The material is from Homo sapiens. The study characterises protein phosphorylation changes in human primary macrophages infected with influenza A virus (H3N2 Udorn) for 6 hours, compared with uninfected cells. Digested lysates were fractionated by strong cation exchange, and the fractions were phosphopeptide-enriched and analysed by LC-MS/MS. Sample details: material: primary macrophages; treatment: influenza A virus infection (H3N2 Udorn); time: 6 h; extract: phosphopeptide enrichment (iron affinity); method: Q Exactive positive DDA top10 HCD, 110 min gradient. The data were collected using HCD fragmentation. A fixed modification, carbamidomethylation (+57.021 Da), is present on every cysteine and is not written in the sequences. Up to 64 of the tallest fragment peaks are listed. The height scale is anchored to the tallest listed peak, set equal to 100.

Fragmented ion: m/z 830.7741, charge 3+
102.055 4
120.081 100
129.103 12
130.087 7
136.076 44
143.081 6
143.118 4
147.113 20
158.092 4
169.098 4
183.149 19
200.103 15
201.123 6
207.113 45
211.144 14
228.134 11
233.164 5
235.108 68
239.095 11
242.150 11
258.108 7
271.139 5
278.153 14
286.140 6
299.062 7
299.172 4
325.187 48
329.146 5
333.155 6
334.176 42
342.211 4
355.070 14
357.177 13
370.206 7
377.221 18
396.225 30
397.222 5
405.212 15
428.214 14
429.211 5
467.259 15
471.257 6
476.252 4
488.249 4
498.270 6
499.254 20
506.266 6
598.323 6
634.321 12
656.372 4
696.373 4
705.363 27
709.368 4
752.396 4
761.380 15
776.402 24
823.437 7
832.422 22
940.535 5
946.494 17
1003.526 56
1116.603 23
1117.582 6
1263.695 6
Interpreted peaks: 102.055 is imm E; 120.081 is imm F; 129.103 is y1-H2O; 130.087 is y1-NH3; 136.076 is imm Y; 143.081 is int(AA); 147.113 is y1; 169.098 is int(AP); 183.149 is int(PI-CO); 200.103 is int(AQ); 207.113 is a2; 211.144 is int(PI); 228.134 is int(IN); 235.108 is b2; 242.150 is int(VAA); 258.108 is int(QE); 271.139 is int(AAQ); 278.153 is y2; 286.140 is int(GDL); 299.172 is int(INA); 325.187 is int(PIN); 329.146 is int(AQE); 333.155 is int(NAF); 334.176 is b3; 357.177 is int(QEV); 377.221 is y3; 396.225 is int(APIN); 405.212 is b4; 428.214 is int(AQEV); 476.252 is b5; 488.249 is y4-H2O; 506.266 is y4; 634.321 is y5; 656.372 is int(PINAFI); 705.363 is y6; 761.380 is b8; 776.402 is y7; 832.422 is b9; 946.494 is y9; 1003.526 is y10; 1116.603 is y11; 1263.695 is y12
Interpretation: AYVAAGDLAPINAFIGGLAAQEVMK [0.99]
Modifications: none
Precursor error: +0.7 ppm
Share of listed intensity explained: 84%
Organism: Homo sapiens
Stretches of unproven order: A1-Y2, G6-L8, P10-A13, G17-L18